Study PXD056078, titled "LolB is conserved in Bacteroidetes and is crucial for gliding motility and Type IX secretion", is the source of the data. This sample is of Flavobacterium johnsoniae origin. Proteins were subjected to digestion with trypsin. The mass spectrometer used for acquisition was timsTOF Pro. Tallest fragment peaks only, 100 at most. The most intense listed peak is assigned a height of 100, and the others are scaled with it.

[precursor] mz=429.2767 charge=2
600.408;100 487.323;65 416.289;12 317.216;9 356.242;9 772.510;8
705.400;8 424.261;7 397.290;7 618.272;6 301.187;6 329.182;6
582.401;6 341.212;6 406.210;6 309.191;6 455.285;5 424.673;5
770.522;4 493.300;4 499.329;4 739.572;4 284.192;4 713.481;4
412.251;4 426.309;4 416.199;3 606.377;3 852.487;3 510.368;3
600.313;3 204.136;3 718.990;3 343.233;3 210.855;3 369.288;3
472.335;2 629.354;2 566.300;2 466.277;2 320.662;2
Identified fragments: y(2) +GK 204.136, y(3) +I 317.216, y(4) +V 416.289, y(5) +A 487.323, y(6) +L 600.408, y(7) +L 713.481, y(8) +G 770.522, b(5)-H2O 424.261
Best hit: SGLLAVIGK, probability 0.99
Mods: none | Error: +0.7 ppm | Share of listed intensity explained: 59% | Bonds covered: 7 of 8 | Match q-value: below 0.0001